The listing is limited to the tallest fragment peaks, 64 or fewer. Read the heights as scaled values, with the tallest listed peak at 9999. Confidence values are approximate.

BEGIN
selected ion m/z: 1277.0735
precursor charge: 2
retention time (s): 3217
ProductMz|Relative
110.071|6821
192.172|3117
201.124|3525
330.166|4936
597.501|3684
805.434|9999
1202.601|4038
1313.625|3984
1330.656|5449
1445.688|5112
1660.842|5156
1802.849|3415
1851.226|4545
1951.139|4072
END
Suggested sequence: TVEM[+15.9949]HHEEVDQAGPGDNVGFNVR, high, 90%
Mods: oxidation on M4
Formula: C106H161N33O39S
Bond coverage: 7 of 22
Neutral mass: 2552.132 Da
Fragment matches: 110.071 Imm-H, 201.124 b_2, 330.166 b_3, 805.434 y_7, 1202.601 y_12, 1313.625 y_13-NH3, 1330.656 y_13, 1445.688 y_14, 1802.849 y_17

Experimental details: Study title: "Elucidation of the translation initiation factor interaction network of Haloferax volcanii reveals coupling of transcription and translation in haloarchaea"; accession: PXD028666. Taxonomy: Haloferax volcanii. Sample details: material: cytoplasmic extract, nickel affinity eluate; extract: His6-tag co-affinity isolation, tryptic digest. The enzyme used for digestion was trypsin. Spectra from LTQ Orbitrap Velos, fragmentation method HCD.